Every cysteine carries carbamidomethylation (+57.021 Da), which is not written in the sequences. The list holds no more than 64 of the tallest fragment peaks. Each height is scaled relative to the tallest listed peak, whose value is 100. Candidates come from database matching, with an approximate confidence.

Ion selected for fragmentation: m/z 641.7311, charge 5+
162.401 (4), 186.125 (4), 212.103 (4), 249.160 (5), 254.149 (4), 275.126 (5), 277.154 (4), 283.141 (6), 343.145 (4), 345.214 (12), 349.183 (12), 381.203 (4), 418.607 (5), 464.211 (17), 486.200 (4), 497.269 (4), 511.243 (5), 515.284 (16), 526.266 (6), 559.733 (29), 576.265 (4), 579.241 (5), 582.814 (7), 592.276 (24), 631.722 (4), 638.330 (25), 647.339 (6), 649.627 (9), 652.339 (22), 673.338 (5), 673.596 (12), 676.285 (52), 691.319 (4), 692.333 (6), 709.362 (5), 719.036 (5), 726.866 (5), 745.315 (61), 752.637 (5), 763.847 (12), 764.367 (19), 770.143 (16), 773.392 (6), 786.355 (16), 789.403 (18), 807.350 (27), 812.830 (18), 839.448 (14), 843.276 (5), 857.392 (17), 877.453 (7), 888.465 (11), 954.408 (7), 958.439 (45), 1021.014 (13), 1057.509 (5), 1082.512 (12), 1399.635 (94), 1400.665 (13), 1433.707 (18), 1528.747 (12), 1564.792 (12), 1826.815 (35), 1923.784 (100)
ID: KALSDHHVYLEGTLLKPNMVTAGHSCPTK
How sure: 99%
Modified residues: only the fixed ones
Calculated mass: 3203.6220 Da
Precursor neutral mass: 3203.619 Da
Stretches of unproven order: K1-D5, G12-T13, P17-M19, G23-H24, S25-C26, P27-K29
Annotated peaks: y13 at 1399.635, y9 at 958.439, p-NH3(5+) at 638.330, y5 at 592.276, b6 at 652.339, y14(2+) at 764.367, b7 at 789.403, b13-H2O at 1433.707, y8 at 857.392, b5 at 515.284, y7 at 786.355, b15(2+) at 839.448, y19(2+) at 1021.014, b14 at 1564.792, y3 at 345.214, b8 at 888.465, y16(2+) at 877.453, b10(2+) at 582.814, b11(2+) at 647.339, b9(2+) at 526.266, y10 at 1057.509, int HH at 275.126, int YL-CO at 249.160, int PNM at 343.145, int PN at 212.103, y13-H2O(2+) at 691.319, b5-H2O at 497.269, int YL at 277.154

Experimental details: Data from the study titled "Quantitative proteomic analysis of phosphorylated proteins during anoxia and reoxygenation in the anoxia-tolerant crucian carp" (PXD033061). The origin of the sample is Carassius carassius. Recorded for this sample: material: brain; extract: phosphopeptides (TiO2 enrichment). Digestion of the proteins employed trypsin. The instrument used was Q Exactive.